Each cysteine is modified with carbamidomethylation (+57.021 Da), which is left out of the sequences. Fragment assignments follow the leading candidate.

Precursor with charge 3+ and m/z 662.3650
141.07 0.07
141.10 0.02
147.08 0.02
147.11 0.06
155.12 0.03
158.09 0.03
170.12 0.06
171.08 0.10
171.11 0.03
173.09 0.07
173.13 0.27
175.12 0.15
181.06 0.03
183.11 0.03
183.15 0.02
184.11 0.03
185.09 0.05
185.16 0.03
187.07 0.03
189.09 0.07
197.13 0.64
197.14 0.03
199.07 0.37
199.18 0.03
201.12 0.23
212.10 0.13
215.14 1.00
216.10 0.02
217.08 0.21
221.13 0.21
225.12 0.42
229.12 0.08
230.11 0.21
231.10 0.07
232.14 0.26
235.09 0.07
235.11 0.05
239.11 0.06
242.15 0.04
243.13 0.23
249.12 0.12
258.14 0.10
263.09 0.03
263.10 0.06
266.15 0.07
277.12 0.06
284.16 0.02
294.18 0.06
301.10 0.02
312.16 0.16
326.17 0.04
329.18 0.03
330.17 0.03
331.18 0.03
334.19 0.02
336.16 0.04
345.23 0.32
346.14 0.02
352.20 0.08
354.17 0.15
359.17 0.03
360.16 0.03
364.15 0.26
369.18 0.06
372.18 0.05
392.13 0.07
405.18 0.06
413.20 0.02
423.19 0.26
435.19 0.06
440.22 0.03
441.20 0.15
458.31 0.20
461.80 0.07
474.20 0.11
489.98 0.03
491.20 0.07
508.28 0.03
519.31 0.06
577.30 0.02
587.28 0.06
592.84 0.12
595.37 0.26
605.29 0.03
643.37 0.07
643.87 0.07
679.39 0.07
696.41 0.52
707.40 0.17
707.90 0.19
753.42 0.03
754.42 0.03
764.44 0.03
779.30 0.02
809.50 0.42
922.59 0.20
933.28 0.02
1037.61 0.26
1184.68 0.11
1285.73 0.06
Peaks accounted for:
mz,ion
175.12,y1 +R
232.14,y2 +G
345.23,y3 +I
458.31,y4 +I
595.37,y5 +H
696.41,y6 +T
809.50,y7 +I
922.59,y8 +I
461.80,y8++
1037.61,y9 +D
519.31,y9++
1184.68,y10 +F
592.84,y10++
1285.73,y11 +T
643.37,y11++
707.40,y13++ +GA
243.13,b2 +EL
372.18,b3 +E
158.09,y1-NH3
679.39,y6-NH3
225.12,b2-H2O
354.17,b3-H2O
441.20,b4-H2O
215.14,a2
171.11,int. LG
173.09,int. AT
173.13,int. SL-CO
183.11,int. SL-H2O
189.09,int. ES-CO
199.07,int. ES-H2O
201.12,int. SL
212.10,int. GAT-H2O
217.08,int. ES
221.13,int. TF-CO
229.12,int. DI
230.11,int. GAT
235.11,int. FD-CO
239.11,int. TH
242.15,int. LGA
249.12,int. TF
258.14,int. SLG
263.10,int. FD
312.16,int. LES-H2O
329.18,int. SLGA
330.17,int. LES
334.19,int. ITH-H2O
346.14,int. TFD-H2O
352.20,int. ITH
364.15,int. TFD
435.19,int. ATFD
643.87,y11++ M+1
707.90,y13++ M+1
Interpretation: ELESLGATFDIITHIIGR [0.99]
PTMs: none; Precursor error: +5.1 ppm; Share of listed intensity explained: 75%; Observed mass: 1984.073 Da

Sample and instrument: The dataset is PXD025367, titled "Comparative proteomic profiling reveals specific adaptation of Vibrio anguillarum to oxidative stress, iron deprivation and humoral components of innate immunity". Organism: Vibrio anguillarum. The protein sample was treated with trypsin for digestion. Setup: Q Exactive, HCD.